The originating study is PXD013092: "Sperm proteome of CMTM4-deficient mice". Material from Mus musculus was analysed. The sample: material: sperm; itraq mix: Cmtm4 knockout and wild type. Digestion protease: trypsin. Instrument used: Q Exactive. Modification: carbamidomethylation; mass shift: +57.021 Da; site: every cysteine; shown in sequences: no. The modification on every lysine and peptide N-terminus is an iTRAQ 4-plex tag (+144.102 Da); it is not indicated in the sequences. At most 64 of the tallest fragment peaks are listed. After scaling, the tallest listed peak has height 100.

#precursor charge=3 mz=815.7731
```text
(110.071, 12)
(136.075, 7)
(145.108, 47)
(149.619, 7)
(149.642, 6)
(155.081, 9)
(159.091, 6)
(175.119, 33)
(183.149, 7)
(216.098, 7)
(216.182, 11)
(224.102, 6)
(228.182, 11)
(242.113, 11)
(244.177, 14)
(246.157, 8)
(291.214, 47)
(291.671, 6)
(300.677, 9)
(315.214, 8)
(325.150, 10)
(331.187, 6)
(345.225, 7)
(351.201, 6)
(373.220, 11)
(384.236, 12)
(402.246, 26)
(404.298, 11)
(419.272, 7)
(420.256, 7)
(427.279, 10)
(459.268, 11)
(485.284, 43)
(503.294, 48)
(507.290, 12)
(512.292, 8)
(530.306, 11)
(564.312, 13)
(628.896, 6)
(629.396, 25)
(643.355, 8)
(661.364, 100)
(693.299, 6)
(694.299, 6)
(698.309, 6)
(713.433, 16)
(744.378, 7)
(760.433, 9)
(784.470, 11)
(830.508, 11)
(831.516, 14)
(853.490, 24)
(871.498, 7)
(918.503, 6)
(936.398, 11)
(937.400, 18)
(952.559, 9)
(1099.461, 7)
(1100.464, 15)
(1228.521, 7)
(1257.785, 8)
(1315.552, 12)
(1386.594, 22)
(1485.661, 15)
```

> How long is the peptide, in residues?
It contains 23 residues.

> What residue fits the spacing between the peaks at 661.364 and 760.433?
The interval measures 99.069 and matches valine (V), residue mass 99.068.

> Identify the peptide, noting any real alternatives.
TVGTPIASVPGSTNTGTVPGSEK
Confidence: 99%
Competing matches: none in contention

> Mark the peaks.
mz,ion
661.364,y(5)
503.294,b(4)
291.214,y(1)
145.108,whole tag
485.284,b(4)-H2O
402.246,b(3)
853.490,b(8)-H2O
713.433,b(6)
564.312,y(4)
507.290,y(3)
384.236,b(3)-H2O
242.113,int. PGS
784.470,b(7)
760.433,y(6)
155.081,int. PG
952.559,b(9)-H2O
246.157,b(1)
643.355,y(5)-H2O
420.256,y(2)
345.225,b(2)
216.098,int. TN
871.498,b(8)
331.187,y(5)++
918.503,y(8)
224.102,int. PGS-H2O

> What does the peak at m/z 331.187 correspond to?
What appears at m/z 331.187 is y(5)++, namely the last 5 residues (PGSEK), charge 2+.